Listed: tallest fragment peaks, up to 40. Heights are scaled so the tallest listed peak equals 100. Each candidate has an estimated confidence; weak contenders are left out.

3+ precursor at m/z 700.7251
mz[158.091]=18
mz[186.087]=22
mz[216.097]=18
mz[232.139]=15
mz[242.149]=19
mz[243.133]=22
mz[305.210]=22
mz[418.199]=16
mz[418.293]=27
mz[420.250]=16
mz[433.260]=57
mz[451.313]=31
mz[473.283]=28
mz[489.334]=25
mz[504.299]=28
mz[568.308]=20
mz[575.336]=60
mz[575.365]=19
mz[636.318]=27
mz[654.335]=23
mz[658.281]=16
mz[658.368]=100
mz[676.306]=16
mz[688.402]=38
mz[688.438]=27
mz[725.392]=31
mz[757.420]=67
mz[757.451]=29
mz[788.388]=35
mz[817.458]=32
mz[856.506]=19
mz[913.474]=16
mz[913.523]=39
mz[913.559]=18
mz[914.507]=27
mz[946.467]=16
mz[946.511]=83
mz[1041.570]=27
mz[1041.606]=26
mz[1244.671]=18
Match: (+304.21)-QAALEELQGVVGQLQGR - 0.99
Modifications: an iTRAQ 8-plex tag on the N-terminus | Molecular formula: C83[13C]7H154N27[15N]O29 | Mass error: -5.1 ppm | Share of listed intensity explained: 61% | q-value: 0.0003 | From protein: Elastin microfibril interfacer 1 (EMILIN1, A0ABI7XES5) | Residues whose order the peaks leave open: G12-Q13, L14-Q15, G16-R17
Interpreted peaks: y(2)+ at 232.139 | y(4)+ at 473.283 | y(6)+ at 658.368 | y(7)+ at 757.420 | y(8)+ at 856.506 | y(9)+ at 913.523 | y(10)+ at 1041.570 | b(1)+ at 433.260 | b(2)+ at 504.299 | b(3)+ at 575.336 | b(4)+ at 688.438 | b(5)+ at 817.458 | b(6)+ at 946.511 | b(9)+ at 1244.671 | y(1)-NH3+ at 158.091 | b(7)-H2O+ at 1041.606 | internal QG at 186.087 | internal LQ at 242.149 | internal LE at 243.133 | tag ion at 305.210

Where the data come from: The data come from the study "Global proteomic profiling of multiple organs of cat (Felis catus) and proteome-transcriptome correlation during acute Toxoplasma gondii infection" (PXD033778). The sample was obtained from Felis catus. The sample: time: 7 days post-infection. Enzyme: trypsin. Instrument = TripleTOF 5600.